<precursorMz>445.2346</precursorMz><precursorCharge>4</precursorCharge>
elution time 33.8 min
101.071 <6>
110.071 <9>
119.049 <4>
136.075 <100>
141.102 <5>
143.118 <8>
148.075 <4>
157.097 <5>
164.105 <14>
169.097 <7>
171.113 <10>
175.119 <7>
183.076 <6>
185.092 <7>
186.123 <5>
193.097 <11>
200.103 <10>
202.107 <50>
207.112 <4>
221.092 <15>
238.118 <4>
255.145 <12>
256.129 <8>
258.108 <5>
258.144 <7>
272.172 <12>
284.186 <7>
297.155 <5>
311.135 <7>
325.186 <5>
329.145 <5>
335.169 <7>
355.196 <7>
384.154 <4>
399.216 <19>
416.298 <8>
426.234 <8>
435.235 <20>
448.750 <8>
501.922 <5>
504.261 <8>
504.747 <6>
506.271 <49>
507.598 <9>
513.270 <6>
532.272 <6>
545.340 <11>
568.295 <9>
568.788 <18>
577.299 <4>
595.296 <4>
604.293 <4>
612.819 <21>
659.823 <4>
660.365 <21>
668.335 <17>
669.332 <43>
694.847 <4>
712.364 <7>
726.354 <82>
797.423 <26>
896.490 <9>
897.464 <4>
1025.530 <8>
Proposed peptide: VASPAQAQEVHDELRK, probability 0.99
Modified residues: none
Bonds covered: 12 of 15
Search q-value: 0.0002
Source protein: Triosephosphate isomerase, cytosolic (CTIMC, P48491)
Species: Arabidopsis thaliana
Observed mass: 1776.909 Da
Interpreted peaks:
  101.071 immonium Q
  110.071 immonium H
  143.118 a2
  171.113 b2
  238.118 internal-ASP-H2O
  256.129 internal-ASP
  258.144 b3
  297.155 internal-PAQ
  311.135 internal-AQE-H2O
  329.145 internal-AQE
  355.196 b4
  399.216 y6^2
  416.298 y3
  426.234 b5
  448.750 y7^2
  504.261 y8-H2O^2
  507.598 y13^3
  513.270 y8^2
  545.340 y4
  568.295 y9-H2O^2
  568.788 y9-NH3^2
  577.299 y9^2
  612.819 y10^2
  660.365 y5
  668.335 y11-NH3^2
  712.364 y12^2
  797.423 y6
  896.490 y7
  1025.530 y8

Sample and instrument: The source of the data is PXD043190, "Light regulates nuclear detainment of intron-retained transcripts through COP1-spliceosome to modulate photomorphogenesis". Origin (species): Arabidopsis thaliana. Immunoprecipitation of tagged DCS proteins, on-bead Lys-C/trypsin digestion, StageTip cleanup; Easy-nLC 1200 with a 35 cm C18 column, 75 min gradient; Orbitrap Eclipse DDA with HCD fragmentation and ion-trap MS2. For digestion, trypsin was used. The technique used to fragment the peptides was HCD.